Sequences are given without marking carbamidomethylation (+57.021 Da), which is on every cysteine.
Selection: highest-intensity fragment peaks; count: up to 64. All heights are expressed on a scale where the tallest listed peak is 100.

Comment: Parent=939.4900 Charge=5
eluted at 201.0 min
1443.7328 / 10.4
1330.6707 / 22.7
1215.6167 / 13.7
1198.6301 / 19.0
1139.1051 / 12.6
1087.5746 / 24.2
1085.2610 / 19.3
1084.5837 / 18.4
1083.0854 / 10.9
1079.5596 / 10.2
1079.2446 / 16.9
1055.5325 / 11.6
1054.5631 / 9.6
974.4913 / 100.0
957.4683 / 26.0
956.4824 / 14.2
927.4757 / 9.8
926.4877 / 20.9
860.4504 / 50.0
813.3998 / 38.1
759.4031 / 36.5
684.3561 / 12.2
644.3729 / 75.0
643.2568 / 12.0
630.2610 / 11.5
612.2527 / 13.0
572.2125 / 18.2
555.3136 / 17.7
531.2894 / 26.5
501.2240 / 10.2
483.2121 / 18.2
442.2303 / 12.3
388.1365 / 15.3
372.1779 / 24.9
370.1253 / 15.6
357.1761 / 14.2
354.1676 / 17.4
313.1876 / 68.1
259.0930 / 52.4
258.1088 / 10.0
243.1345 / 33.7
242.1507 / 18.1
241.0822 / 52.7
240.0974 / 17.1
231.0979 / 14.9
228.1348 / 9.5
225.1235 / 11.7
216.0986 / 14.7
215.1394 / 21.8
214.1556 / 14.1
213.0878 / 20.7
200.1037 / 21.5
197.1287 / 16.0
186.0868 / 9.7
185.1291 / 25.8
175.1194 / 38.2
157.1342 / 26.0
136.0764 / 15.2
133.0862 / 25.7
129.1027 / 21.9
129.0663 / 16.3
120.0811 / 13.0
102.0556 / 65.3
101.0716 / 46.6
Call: IAQLEEELEEEQGNTELINDRLKKANLQIDQINTDLNLER as its M+1 isotope, moderate
Annotated peaks:
1443.7328 / 10.4 <y12>
1330.6707 / 22.7 <y11>
1215.6167 / 13.7 <unassigned>
1198.6301 / 19.0 <unassigned>
1139.1051 / 12.6 <unassigned>
1087.5746 / 24.2 <y9>
1085.2610 / 19.3 <unassigned>
1084.5837 / 18.4 <y28^3>
1083.0854 / 10.9 <unassigned>
1079.5596 / 10.2 <unassigned>
1079.2446 / 16.9 <unassigned>
1055.5325 / 11.6 <b9>
1054.5631 / 9.6 <unassigned>
974.4913 / 100.0 <y8>
957.4683 / 26.0 <y8-17>
956.4824 / 14.2 <y8-18>
927.4757 / 9.8 <unassigned>
926.4877 / 20.9 <b8>
860.4504 / 50.0 <y7>
813.3998 / 38.1 <b7>
759.4031 / 36.5 <y6>
684.3561 / 12.2 <b6>
644.3729 / 75.0 <y5>
643.2568 / 12.0 <unassigned>
630.2610 / 11.5 <unassigned>
612.2527 / 13.0 <unassigned>
572.2125 / 18.2 <unassigned>
555.3136 / 17.7 <b5>
531.2894 / 26.5 <y4>
501.2240 / 10.2 <unassigned>
483.2121 / 18.2 <unassigned>
442.2303 / 12.3 <int AQLE>
388.1365 / 15.3 <int EEE>
372.1779 / 24.9 <int LEE>
370.1253 / 15.6 <int EEE-18>
357.1761 / 14.2 <int QID>
354.1676 / 17.4 <int LEE-18>
313.1876 / 68.1 <b3>
259.0930 / 52.4 <int EE>
258.1088 / 10.0 <int EQ>
243.1345 / 33.7 <int LE>
242.1507 / 18.1 <int QL>
241.0822 / 52.7 <int EE-18>
240.0974 / 17.1 <int EQ-18>
231.0979 / 14.9 <int TE>
228.1348 / 9.5 <int IN>
225.1235 / 11.7 <int LE-18>
216.0986 / 14.7 <int NT>
215.1394 / 21.8 <int LE-28>
214.1556 / 14.1 <int QL-28>
213.0878 / 20.7 <int TE-18>
200.1037 / 21.5 <int AQ>
197.1287 / 16.0 <unassigned>
186.0868 / 9.7 <int QG>
185.1291 / 25.8 <b2>
175.1194 / 38.2 <y1>
157.1342 / 26.0 <a2>
136.0764 / 15.2 <unassigned>
133.0862 / 25.7 <unassigned>
129.1027 / 21.9 <unassigned>
129.0663 / 16.3 <unassigned>
120.0811 / 13.0 <unassigned>
102.0556 / 65.3 <E immonium>
101.0716 / 46.6 <Q immonium>

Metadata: The sample was prepared from Homo sapiens. The sample: material: peripheral blood mononuclear cells; treatment: untreated control; extract: nuclear proteins; method: Q Exactive LC-MS/MS. Proteolysis: trypsin. Fragmented by HCD.